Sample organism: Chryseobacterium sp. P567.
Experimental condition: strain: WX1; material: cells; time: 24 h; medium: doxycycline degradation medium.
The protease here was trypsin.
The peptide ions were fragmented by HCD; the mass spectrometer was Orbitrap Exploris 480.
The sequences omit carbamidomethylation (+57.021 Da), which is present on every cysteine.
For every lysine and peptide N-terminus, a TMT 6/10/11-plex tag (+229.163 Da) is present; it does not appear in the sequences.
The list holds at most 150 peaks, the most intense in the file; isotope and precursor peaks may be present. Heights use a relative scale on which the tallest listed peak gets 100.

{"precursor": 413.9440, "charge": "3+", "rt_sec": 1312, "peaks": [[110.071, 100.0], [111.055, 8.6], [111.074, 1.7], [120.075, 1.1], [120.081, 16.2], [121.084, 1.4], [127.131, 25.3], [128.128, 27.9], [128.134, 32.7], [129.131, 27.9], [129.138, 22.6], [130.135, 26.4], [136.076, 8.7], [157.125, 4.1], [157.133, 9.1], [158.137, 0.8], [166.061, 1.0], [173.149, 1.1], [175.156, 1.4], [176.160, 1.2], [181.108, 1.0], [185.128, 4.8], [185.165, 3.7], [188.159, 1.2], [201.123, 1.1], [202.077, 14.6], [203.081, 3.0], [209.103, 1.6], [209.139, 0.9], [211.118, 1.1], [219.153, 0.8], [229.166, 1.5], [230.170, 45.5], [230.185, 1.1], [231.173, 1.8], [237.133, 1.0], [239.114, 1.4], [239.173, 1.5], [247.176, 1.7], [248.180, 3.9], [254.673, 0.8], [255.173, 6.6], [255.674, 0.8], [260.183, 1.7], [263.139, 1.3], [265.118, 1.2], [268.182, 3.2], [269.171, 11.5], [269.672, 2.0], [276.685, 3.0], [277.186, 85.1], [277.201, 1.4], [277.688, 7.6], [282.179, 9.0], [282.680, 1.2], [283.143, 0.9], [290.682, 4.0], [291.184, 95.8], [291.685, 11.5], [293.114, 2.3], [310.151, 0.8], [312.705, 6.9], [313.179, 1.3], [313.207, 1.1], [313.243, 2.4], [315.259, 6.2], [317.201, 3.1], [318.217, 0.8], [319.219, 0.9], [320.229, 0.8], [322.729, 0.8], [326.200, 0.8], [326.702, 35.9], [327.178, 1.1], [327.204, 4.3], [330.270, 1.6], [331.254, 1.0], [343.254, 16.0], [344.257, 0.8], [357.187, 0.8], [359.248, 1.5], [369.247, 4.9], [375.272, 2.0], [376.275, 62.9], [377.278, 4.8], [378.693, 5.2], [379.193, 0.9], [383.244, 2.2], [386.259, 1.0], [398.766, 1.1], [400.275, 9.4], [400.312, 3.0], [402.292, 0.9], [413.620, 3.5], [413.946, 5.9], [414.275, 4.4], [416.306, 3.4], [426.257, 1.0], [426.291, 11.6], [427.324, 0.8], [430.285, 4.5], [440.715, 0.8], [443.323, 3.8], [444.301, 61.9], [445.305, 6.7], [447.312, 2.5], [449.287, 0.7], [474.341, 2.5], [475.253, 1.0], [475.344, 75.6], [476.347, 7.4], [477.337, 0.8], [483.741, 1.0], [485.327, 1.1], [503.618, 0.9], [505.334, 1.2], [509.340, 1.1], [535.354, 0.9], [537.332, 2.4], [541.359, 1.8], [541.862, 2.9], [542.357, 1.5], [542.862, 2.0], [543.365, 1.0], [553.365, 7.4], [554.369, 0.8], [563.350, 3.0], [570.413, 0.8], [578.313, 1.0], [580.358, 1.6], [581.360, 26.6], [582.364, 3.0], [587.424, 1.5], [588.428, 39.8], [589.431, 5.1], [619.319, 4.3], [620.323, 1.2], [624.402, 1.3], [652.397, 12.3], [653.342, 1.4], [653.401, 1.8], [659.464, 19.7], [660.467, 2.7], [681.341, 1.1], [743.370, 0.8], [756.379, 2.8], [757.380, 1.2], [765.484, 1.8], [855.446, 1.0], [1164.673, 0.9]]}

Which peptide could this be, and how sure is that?
ITHALVK
Assignment confidence: 99%

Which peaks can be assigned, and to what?
376.275 = y1 | 475.344 = y2 | 588.428 = y3 | 659.464 = y4 | 398.766 = y5^2 | 449.287 = y6^2 | 343.254 = b1 | 444.301 = b2 | 581.360 = b3 | 291.184 = b3^2 | 652.397 = b4 | 326.702 = b4^2 | 765.484 = b5 | 383.244 = b5^2 | 359.248 = y1-NH3 | 570.413 = y3-H2O | 426.291 = b2-H2O | 563.350 = b3-H2O | 282.179 = b3-H2O^2 | 315.259 = a1 | 416.306 = a2 | 553.365 = a3 | 624.402 = a4 | 413.946 = parent^3 | 157.133 = internal AL-CO | 181.108 = internal HA-CO | 185.128 = internal AL | 209.103 = internal HA | 211.118 = internal TH-CO | 239.114 = internal TH | 310.151 = internal THA | 110.071 = imm(H) | 230.170 = whole tag | 127.131 = reporter | 128.128 = reporter | 128.134 = reporter | 129.131 = reporter | 129.138 = reporter | 130.135 = reporter | 111.074 = imm(H) isotope | 158.137 = internal AL-CO isotope | 231.173 = whole tag isotope | 282.680 = b3-H2O^2 isotope | 291.685 = b3^2 isotope | 327.204 = b4^2 isotope | 344.257 = b1 isotope | 377.278 = y1 isotope | 445.305 = b2 isotope | 476.347 = y2 isotope | 554.369 = a3 isotope | 582.364 = b3 isotope | 589.431 = y3 isotope | 653.401 = b4 isotope | 660.467 = y4 isotope

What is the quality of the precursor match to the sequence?
Referenced to the computed m/z of 413.9445, the error is -1.2 ppm.

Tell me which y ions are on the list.
y1, y2, y3, y4, y5 and y6.

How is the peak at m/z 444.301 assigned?
m/z 444.301 is b2: the first 2 residues (IT), charge 1+.